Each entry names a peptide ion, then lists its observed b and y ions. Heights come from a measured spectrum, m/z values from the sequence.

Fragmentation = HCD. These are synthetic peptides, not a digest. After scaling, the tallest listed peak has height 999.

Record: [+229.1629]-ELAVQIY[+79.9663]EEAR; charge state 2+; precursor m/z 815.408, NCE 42
175.119;719 "y1",
246.156;699 "y2",
359.213;999 "b1",
375.199;210 "y3",
472.297;559 "b2",
504.241;80 "y4",
543.334;879 "b3",
642.402;519 "b4",
747.271;70 "y5",
770.461;490 "b5",
860.355;60 "y6",
883.545;100 "b6",
1087.482;60 "y8",
1158.519;60 "y9",
1271.603;40 "y10",
1455.697;20 "b10"

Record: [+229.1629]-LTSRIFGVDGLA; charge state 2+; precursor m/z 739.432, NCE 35
203.139;30 "y2",
343.254;70 "b1",
474.297;20 "b6^2+",
502.808;30 "b7^2+",
531.334;10 "b3",
552.342;40 "b8^2+",
609.856;999 "b9^2+",
638.367;240 "b10^2+",
687.435;10 "b4",
694.909;160 "b11^2+",
1103.677;10 "b8",
1135.611;50 "y11",
1218.704;20 "b9",
1275.726;30 "b10"

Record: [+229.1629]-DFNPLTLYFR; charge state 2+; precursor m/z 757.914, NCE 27
175.119;624 "y1",
322.187;125 "y2",
345.197;812 "b1",
485.251;187 "y3",
492.266;312 "b2",
598.335;125 "y4",
606.308;999 "b3",
699.382;125 "y5",
816.445;312 "b5",
909.519;812 "y7",
917.493;312 "b6",
1023.562;375 "y8",
1030.577;375 "b7",
1170.631;562 "y9",
1193.640;375 "b8",
1340.709;312 "b9"

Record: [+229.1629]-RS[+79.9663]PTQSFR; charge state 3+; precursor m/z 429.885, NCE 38
175.119;589 "y1",
193.639;999 "b1^2+",
277.138;609 "b2^2+",
322.187;130 "y2",
368.193;70 "y6^2+",
409.219;509 "y3",
440.218;30 "b5^2+",
483.734;20 "b6^2+",
537.278;420 "y4",
557.268;10 "b7^2+",
638.326;200 "y5",
735.378;549 "y6"

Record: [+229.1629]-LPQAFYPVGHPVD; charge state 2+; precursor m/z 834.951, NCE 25
330.166;440 "y3",
343.254;380 "b1",
467.225;60 "y4",
524.246;100 "y5",
663.828;30 "y12^2+",
670.372;999 "b10^2+",
718.898;90 "b11^2+",
720.367;170 "y7",
768.432;450 "b12^2+",
786.471;110 "b5",
883.431;30 "y8",
949.534;280 "b6",
1145.656;130 "b8",
1202.677;180 "b9",
1326.648;200 "y12",
1339.736;250 "b10"

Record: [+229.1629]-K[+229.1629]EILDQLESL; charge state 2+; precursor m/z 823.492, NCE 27
219.134;40 "y2",
348.177;20 "y3",
461.261;10 "y4",
529.337;400 "b5^2+",
587.428;10 "b1",
589.319;30 "y5",
593.366;210 "b6^2+",
649.908;410 "b7^2+",
714.429;999 "b8^2+",
716.471;20 "b2",
757.945;500 "b9^2+",
817.430;10 "y7",
829.555;30 "b3",
942.639;30 "b4",
1057.666;60 "b5",
1185.724;20 "b6",
1298.808;30 "b7",
1427.851;10 "b8"

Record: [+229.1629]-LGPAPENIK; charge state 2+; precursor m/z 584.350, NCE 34
147.113;290 "y1",
260.197;150 "y2",
343.254;140 "b1",
374.240;150 "y3",
400.276;90 "b2",
503.282;20 "y4",
568.366;999 "b4",
600.335;170 "y5",
665.418;20 "b5",
768.425;30 "y7",
794.461;330 "b6",
825.446;80 "y8",
908.504;609 "b7",
1021.588;150 "b8"

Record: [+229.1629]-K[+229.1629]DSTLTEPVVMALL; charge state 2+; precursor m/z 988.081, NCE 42
245.186;50 "y2",
587.428;80 "b1",
617.358;999 "b7^2+",
665.885;899 "b8^2+",
702.455;160 "b2",
715.419;350 "b9^2+",
764.953;40 "b10^2+",
789.487;40 "b3",
890.535;100 "b4",
1003.619;130 "b5",
1104.667;70 "b6",
1233.709;160 "b7",
1330.762;20 "b8",
1429.830;20 "b9"

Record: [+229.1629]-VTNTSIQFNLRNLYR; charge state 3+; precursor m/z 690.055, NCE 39
175.119;999 "y1",
329.239;350 "b1",
338.182;110 "y2",
361.209;20 "y5^2+",
417.751;40 "y6^2+",
430.286;150 "b2",
451.266;90 "y3",
474.772;40 "y7^2+",
544.329;240 "b3",
565.309;180 "y4",
612.336;60 "y9^2+",
645.377;310 "b4",
668.878;50 "y10^2+",
712.394;80 "y11^2+",
732.409;609 "b5",
752.428;80 "b11^2+",
762.918;60 "y12^2+",
809.449;150 "b12^2+",
819.939;70 "y13^2+",
845.493;170 "b6",
865.991;100 "b13^2+",
870.463;350 "y14^2+",
947.523;140 "b14^2+",
973.552;110 "b7"

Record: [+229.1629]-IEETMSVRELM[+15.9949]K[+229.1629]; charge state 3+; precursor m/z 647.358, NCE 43
343.254;766 "b1",
376.276;999 "y1",
472.297;721 "b2",
588.318;522 "b8^2+",
601.339;821 "b3",
652.840;233 "b9^2+",
702.387;888 "b4",
709.382;55 "b10^2+",
765.438;33 "y4",
833.428;444 "b5",
920.460;433 "b6",
1019.528;133 "b7",
1564.791;100 "b11"

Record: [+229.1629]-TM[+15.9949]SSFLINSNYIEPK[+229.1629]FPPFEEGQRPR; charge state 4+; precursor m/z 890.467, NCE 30
175.119;57 "y1",
272.172;113 "y2",
307.180;264 "y5^2+",
331.218;38 "b1",
371.701;207 "y6^2+",
478.253;19 "b2",
565.285;38 "b3",
605.335;528 "y13^3+",
606.810;339 "y10^2+",
613.353;57 "y5",
648.349;151 "y14^3+",
652.317;132 "b4",
680.344;57 "y11^2+",
686.044;132 "y15^3+",
740.399;207 "y16^3+",
742.395;57 "y6",
778.413;132 "y17^3+",
799.386;622 "b5",
807.424;170 "y18^3+",
845.438;415 "y19^3+",
858.973;94 "y12^2+",
883.133;207 "y20^3+",
907.499;999 "y13^2+",
912.470;848 "b6",
920.827;75 "y21^3+",
972.020;547 "y14^2+",
998.861;57 "y23^3+",
1025.554;490 "b7",
1028.562;792 "y15^2+",
1076.883;38 "y25^3+",
1096.565;57 "b24^3+",
1100.590;38 "b15^2+",
1110.094;396 "y16^2+",
1115.559;75 "y9",
1128.916;57 "b25^3+",
1139.597;132 "b8",
1167.116;396 "y17^2+",
1174.124;151 "b16^2+",
1210.632;490 "y18^2+",
1212.612;94 "y10",
1226.629;57 "b9",
1267.653;773 "y19^2+",
1324.195;189 "y20^2+",
1340.672;75 "b10",
1409.232;38 "b20^2+",
1473.754;38 "b21^2+",
1503.735;57 "b11",
1745.862;38 "b13"

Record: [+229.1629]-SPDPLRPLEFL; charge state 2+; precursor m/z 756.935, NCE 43
132.102;30 "y1",
279.170;60 "y2",
317.202;430 "b1",
448.264;30 "b6^2+",
529.282;999 "b3",
617.853;40 "b9^2+",
618.350;100 "y5",
626.335;70 "b4",
739.419;60 "b5",
774.451;30 "y6",
887.535;10 "y7",
984.588;689 "y8",
1196.667;50 "y10"